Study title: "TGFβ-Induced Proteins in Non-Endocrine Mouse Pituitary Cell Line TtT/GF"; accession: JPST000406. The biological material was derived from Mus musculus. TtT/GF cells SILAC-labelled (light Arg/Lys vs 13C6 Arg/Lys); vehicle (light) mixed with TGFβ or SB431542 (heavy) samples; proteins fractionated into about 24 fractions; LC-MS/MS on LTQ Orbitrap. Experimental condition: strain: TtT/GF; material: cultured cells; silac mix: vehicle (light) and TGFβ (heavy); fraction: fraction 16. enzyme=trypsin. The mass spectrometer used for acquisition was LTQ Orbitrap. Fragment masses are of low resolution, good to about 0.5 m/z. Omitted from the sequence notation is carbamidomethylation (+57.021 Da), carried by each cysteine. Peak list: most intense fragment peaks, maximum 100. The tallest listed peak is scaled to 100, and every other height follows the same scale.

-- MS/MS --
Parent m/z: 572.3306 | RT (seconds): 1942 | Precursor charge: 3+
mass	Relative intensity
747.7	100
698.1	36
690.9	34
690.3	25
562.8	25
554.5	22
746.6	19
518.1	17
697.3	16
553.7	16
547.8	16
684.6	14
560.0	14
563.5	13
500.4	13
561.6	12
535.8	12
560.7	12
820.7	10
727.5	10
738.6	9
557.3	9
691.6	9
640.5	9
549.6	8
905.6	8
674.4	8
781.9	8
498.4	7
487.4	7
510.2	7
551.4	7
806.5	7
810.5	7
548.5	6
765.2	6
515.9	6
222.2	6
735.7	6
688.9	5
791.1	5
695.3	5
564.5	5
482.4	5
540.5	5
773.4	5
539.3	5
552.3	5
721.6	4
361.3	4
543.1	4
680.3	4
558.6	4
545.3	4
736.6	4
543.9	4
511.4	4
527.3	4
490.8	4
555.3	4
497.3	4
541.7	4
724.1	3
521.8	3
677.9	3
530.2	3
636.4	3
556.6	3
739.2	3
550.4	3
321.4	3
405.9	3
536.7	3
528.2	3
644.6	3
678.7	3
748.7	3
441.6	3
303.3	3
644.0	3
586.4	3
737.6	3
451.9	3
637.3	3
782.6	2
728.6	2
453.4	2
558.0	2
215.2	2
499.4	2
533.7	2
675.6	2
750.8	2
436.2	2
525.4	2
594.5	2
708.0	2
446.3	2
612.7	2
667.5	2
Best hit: SK[Label:13C(6)]VDEAVAVLQAHHAK[Label:13C(6)], probability 90%
Source protein: Polyadenylate-binding protein (Pabpc4, Q6PHQ9); Location: 630-645; Organism: Mus musculus; Residues whose order the peaks leave open: S1-K2, E5-A6, V7-A8, Q11-A12, A15-K16
Explained peaks: [(747.7, "y14++"), (698.1, "y13++"), (746.6, "b14++"), (697.3, "y6+"), (640.5, "y12++"), (905.6, "b9+"), (498.4, "y4+"), (806.5, "b8+"), (810.5, "y7+"), (222.2, "b2+"), (361.3, "y3+"), (636.4, "b6+"), (499.4, "y4+ 13C"), (436.2, "b4+")]